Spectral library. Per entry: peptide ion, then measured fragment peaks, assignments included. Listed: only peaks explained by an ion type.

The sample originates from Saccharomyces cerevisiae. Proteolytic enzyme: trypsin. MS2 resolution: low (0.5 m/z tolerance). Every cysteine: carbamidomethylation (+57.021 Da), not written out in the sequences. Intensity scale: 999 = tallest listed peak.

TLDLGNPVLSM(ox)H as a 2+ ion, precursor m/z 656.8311
215.18   102 (b2)
330.21   545 (b3)
390.19   370 (y3)
391.19   59 (y3 M+1)
415.30   139 (a4)
443.29   65 (b4)
482.30   70 (b5-H2O)
492.29   50 (y9^2)
500.31   136 (b5)
503.27   286 (y4)
549.80   70 (y10^2)
596.34   153 (b6-H2O)
597.33   162 (b6-NH3)
602.33   52 (y5)
614.35   178 (b6)
699.39   999 (y6)
700.39   315 (y6 M+1)
813.43   170 (y7)
814.43   72 (y7 M+1)
870.46   442 (y8)
871.46   212 (y8 M+1)
983.54   109 (y9)
1098.58   156 (y10)
1099.58   67 (y10 M+1)
Confidence in the match: confident

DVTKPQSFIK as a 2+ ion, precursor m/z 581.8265
215.14   103 (b2)
260.24   86 (y2)
444.28   79 (b4)
494.34   76 (y4)
524.35   87 (b5-NH3 or y9^2)
572.86   106 (precursor-H2O^2)
641.40   73 (a6)
669.28   82 (b6)
719.45   999 (y6)
720.45   385 (y6 M+1)
738.41   135 (b7-H2O)
847.54   297 (y7)
848.54   86 (y7 M+1)
948.60   167 (y8)
Confidence in the match: confident